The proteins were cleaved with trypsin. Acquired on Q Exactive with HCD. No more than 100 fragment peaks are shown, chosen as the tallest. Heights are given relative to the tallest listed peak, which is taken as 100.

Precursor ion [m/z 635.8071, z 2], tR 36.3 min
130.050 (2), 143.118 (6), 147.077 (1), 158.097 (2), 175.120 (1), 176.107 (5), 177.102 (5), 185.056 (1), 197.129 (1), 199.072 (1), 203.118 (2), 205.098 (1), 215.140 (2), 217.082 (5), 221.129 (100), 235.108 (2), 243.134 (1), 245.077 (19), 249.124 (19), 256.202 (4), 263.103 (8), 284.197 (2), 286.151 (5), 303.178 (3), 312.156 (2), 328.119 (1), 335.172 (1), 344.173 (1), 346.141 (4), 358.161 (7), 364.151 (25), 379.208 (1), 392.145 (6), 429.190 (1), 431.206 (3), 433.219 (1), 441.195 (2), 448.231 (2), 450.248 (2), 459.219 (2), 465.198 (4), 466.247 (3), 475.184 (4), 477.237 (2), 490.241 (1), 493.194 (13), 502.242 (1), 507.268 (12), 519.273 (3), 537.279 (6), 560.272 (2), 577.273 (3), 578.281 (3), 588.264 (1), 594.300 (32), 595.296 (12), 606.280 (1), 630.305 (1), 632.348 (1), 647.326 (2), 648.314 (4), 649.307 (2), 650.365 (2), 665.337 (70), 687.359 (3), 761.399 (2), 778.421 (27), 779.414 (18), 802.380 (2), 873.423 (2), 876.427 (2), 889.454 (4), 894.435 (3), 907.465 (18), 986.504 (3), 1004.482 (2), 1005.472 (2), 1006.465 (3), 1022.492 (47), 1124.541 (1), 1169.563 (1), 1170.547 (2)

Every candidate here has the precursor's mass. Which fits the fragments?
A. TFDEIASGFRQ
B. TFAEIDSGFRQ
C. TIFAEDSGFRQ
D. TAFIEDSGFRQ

The answer is A. b and y ion matches: 15 for A, 9 for B, 8 for C and 7 for D.

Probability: 99%
Fragment matches: a2 at 221.129 | y6 at 665.337 | y9 at 1022.492 | y5 at 594.300 | y7 at 778.421 | b3 at 364.151 | b2 at 249.124 | internal DE at 245.077 | y8 at 907.465 | b4 at 493.194 | y4 at 507.268 | internal FD at 263.103 | internal DEI at 358.161 | internal FDE at 392.145 | internal DE-CO at 217.082 | y2-NH3 at 286.151 | internal GF-CO at 177.102 | b3-H2O at 346.141 | a4 at 465.198 | y6-NH3 at 648.314 | b4-H2O at 475.184 | y8-H2O at 889.454 | y2 at 303.178 | a5 at 578.281 | y5-NH3 at 577.273 | y3 at 450.248 | internal EI-CO at 215.140 | y6-H2O at 647.326 | y9-NH3 at 1005.472 | y7-NH3 at 761.399 | y9-H2O at 1004.482 | internal FD-CO at 235.108 | internal SGFR at 448.231 | y1-NH3 at 130.050 | b5-H2O at 588.264 | b5 at 606.280 | internal GF at 205.098 | y1 at 147.077 | internal EI at 243.134 | y3-NH3 at 433.219 | b10 at 1124.541 | y10 at 1169.563 | y4-NH3 at 490.241